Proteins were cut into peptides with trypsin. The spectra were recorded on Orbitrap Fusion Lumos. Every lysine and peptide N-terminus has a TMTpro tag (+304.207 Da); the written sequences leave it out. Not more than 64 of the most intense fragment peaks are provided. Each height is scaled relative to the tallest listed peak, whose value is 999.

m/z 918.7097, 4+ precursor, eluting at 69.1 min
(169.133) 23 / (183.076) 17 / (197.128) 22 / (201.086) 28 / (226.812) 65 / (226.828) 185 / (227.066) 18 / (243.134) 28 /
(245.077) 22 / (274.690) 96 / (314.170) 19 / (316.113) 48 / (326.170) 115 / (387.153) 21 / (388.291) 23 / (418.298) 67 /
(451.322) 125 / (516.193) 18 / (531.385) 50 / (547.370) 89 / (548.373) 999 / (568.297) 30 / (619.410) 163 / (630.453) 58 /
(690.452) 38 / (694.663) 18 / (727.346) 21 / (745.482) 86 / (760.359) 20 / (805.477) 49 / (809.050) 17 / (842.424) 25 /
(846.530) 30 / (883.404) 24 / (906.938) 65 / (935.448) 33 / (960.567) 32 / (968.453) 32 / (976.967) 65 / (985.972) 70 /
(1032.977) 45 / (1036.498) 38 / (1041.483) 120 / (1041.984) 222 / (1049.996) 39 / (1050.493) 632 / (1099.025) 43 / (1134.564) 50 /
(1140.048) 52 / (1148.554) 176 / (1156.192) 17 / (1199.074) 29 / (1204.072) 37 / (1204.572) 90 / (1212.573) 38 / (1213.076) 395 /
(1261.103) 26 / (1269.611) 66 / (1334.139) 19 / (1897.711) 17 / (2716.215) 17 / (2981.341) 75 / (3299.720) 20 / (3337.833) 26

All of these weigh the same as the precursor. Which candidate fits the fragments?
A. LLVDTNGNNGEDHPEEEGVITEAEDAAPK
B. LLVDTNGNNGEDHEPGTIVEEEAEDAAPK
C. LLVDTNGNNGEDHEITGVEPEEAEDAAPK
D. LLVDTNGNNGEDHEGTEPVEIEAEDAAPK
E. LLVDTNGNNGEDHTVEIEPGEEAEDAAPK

Choose D, LLVDTNGNNGEDHEGTEPVEIEAEDAAPK. b and y ions matched: 15 for A, 16 for B, 16 for C, 22 for D and 15 for E.

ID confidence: very strong, 99%
Annotation:
- y1, 451.322
- y2, 548.373
- y2++, 274.690
- y3, 619.410
- y4, 690.452
- y5, 805.477
- b1, 418.298
- b2, 531.385
- b3, 630.453
- b4, 745.482
- b5, 846.530
- b6, 960.567
- b13++, 842.424
- b14++, 906.938
- b15++, 935.448
- b16++, 985.972
- b17++, 1050.493
- b18++, 1099.025
- b19++, 1148.554
- b20++, 1213.076
- b21++, 1269.611
- b22++, 1334.139
- b16-H2O++, 976.967
- b17-H2O++, 1041.483
- b17-NH3++, 1041.984
- b19-NH3++, 1140.048
- b20-H2O++, 1204.072
- b20-NH3++, 1204.572
- b21-NH3++, 1261.103
- int. PV-CO, 169.133
- int. EA-H2O, 183.076
- int. PV, 197.128
- int. EA, 201.086
- int. ED-H2O, 227.066
- int. EI, 243.134
- int. ED, 245.077
- int. IEA, 314.170
- int. AED, 316.113
- int. EPV, 326.170
- int. AEDA, 387.153
- int. PVEIE, 568.297